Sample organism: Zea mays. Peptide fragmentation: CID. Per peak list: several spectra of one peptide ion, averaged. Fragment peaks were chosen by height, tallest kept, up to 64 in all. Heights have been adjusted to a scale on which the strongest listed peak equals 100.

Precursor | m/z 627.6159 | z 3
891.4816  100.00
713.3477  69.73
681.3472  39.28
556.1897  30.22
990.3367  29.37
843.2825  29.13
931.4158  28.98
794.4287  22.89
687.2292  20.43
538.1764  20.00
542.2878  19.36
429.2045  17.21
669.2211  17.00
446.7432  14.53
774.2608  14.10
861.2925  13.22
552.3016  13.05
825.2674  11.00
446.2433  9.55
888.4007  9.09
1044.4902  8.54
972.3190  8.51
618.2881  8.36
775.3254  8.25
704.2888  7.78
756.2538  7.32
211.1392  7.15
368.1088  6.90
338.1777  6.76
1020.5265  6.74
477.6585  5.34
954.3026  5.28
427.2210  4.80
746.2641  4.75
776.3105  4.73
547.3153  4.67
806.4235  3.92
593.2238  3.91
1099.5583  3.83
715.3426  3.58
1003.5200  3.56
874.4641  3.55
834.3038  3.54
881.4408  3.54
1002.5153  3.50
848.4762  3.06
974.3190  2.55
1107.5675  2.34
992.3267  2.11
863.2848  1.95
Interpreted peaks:
y2 +YR 338.1777
y4 +TI 552.3016
y5 +E 681.3472
y6 +I 794.4287
y7 +P 891.4816
y7^2 446.2433
y8 +E 1020.5265
b5 556.1897
b6 +M 687.2292
b7 +S 774.2608
b8 +S 861.2925
b9 +E 990.3367
y7-NH3 874.4641
y8-H2O 1002.5153
b5-H2O 538.1764
b6-H2O 669.2211
b7-H2O 756.2538
b8-H2O 843.2825
b9-H2O 972.3190
a7 746.2641
int PI 211.1392
y8-H2O+i 1003.5200
Suggested sequence: HDDTSMSSEPIETIYR
Confidence: very high
PTMs: none; Chemical formula: C78H121N21O31S; Explained intensity: 60%; Bonds covered: 9 of 15